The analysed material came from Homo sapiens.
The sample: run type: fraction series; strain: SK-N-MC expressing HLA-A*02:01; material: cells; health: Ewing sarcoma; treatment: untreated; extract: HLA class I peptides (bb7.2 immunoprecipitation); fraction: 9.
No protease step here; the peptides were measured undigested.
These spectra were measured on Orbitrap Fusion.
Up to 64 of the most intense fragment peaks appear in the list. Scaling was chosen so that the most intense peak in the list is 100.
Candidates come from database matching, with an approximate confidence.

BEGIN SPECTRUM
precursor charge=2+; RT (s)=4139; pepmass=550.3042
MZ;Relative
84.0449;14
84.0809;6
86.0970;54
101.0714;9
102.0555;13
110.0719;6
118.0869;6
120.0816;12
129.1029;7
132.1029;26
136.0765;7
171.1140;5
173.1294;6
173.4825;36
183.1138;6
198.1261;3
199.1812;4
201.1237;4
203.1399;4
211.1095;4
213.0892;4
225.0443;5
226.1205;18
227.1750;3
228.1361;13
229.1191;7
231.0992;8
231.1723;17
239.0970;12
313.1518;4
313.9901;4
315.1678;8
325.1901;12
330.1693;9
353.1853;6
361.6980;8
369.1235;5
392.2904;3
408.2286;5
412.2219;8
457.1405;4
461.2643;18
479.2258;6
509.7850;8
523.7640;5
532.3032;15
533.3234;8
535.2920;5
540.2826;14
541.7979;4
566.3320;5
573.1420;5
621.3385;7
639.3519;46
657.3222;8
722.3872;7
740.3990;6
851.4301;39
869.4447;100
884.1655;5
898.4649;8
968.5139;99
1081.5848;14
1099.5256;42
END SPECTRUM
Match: VQSPQVTEVL
Posterior probability: 0.99
Modifications: none
Molecular formula: C48H82N12O17
Monoisotopic mass: 1098.5921 Da
Share of listed intensity explained: 68%
Backbone bonds with an ion: 8 of 9
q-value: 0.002
Protein: MAP7 domain-containing protein 1 (MAP7D1, Q3KQU3)
Taxon: Homo sapiens
Order not shown by the fragments: V1-Q2
Labelled peaks:
ion	m/z
imm E-H2O	84.04
imm L/I	86.10
imm Q	101.07
imm E	102.06
y1	132.10
VT-CO internal	173.13
VT-H2O internal	183.11
PQ-CO internal	198.13
VT internal	201.12
b2-NH3	211.11
TE-H2O internal	213.09
PQ internal	226.12
b2	228.14
EV internal	229.12
TE internal	231.10
y2	231.17
QSP internal	313.15
b3	315.17
PQV internal	325.19
VTE internal	330.17
b4	412.22
y4	461.26
b5	540.28
p-NH3++	541.80
b6-H2O	621.34
b6	639.35
b7-H2O	722.39
b7	740.40
b8-H2O	851.43
b8	869.44
b9	968.51